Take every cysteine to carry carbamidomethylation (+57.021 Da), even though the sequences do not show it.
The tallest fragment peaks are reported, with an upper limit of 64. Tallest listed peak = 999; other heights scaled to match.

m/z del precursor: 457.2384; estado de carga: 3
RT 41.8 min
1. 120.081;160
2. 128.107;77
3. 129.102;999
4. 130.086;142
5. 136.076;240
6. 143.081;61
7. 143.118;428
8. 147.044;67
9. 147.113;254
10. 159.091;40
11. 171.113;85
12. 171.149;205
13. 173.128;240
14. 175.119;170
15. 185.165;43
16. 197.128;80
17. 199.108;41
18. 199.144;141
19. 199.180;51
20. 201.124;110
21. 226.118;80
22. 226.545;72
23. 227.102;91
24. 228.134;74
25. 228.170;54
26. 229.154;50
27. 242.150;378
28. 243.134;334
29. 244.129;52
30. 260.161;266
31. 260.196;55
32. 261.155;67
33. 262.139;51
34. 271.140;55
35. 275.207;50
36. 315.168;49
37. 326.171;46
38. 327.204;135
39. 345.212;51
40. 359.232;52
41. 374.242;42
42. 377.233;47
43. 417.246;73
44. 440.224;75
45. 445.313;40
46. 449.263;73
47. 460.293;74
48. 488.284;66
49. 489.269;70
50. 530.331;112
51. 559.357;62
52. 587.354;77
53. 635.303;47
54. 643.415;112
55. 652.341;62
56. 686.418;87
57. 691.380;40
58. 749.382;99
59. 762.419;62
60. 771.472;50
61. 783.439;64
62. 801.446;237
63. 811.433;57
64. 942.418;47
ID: TKQTYIELMDK (90%)
Molecular formula: C60H100N14O20S
Theoretical neutral mass: 1368.6959 Da
Error: -1.8 ppm
Explained intensity: 25%
Cleavages seen: 4 of 10
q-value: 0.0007
Taxon: Fervidobacterium pennivorans
Neutral mass: 1368.693 Da
Order not shown by the fragments: T1-I6, E7-L8
Peaks accounted for: 129.102 (y1-H2O) | 147.113 (y1) | 136.076 (imm(Y)) | 130.086 (y1-NH3) | 489.269 (b8 2+) | 244.129 (y2-H2O) | 262.139 (y2) | 635.303 (y5)

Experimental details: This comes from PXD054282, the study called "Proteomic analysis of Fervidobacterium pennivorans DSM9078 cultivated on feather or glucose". The sample analysed here came from Fervidobacterium pennivorans DSM 9078. Protein digestion was performed with trypsin. Data were collected on Orbitrap Exploris 480.